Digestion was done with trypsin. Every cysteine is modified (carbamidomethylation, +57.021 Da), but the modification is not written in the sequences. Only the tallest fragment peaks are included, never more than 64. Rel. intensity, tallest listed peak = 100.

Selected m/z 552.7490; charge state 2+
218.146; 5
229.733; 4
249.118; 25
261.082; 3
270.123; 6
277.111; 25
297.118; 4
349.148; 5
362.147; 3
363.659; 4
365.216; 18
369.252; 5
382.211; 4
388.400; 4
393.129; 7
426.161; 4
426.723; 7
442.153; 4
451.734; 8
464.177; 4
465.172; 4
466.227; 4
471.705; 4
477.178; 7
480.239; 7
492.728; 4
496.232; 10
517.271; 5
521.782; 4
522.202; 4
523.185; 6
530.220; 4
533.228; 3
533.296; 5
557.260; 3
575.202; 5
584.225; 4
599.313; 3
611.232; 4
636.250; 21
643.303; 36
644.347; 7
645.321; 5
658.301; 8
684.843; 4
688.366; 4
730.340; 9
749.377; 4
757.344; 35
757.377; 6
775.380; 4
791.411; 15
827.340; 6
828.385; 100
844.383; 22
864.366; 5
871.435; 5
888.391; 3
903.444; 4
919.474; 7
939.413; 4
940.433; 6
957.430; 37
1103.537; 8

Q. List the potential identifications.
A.
1. FEANYDFAK | 99%

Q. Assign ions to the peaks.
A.
y_2 218.146
a_2 249.118
b_2 277.111
internal ANY 349.148
y_3 365.216
internal YDF 426.161
internal ANYD 464.177
y_4 480.239
y_5 643.303
y_6 757.344
y_7 828.385
y_8-H2O 939.413
y_8 957.430

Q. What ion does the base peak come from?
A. m/z 828.385 = y_7; the last 7 residues (ANYDFAK), charge 1+.

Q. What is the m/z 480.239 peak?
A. For m/z 480.239, the assignment is y_4: the last 4 residues (DFAK), charge 1+.